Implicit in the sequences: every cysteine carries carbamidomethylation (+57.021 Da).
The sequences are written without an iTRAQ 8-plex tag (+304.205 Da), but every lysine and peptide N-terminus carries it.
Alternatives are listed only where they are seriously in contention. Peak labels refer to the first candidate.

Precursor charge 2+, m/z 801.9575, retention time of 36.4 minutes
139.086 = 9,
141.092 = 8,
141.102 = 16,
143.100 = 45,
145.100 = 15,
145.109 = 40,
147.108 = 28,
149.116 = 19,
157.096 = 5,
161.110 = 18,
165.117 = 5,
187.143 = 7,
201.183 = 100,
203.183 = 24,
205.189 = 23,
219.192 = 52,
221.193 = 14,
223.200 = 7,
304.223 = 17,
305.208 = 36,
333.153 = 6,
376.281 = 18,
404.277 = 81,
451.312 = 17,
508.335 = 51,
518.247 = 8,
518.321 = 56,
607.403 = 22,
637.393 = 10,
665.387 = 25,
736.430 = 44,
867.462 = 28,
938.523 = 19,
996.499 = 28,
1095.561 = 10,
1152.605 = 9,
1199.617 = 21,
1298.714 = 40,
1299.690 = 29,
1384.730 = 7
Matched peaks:
* 451.312 = y1 +K
* 508.335 = y2 +G
* 607.403 = y3 +V
* 938.523 = y6 +AME
* 1199.617 = y8 +NF
* 404.277 = b1 +V
* 518.321 = b2 +N
* 665.387 = b3 +F
* 736.430 = b4 +A
* 867.462 = b5 +M
* 996.499 = b6 +E
* 1095.561 = b7 +V
* 1152.605 = b8 +G
* 376.281 = a1
* 637.393 = a3
* 157.096 = int VG
* 333.153 = int NFA
* 305.208 = intact tag
Peptide matches:
1. VNFAMEVGK | 99%
Theoretical neutral mass: 1601.9061 Da; Mass error: -3.5 ppm; Share of listed intensity explained: 48%; Cleavages seen: 8 of 8; Protein: Pyruvate kinase (PK-like, A0A126FC30); Protein positions: 491-499

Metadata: Protein digestion was performed with trypsin. Run on Q Exactive.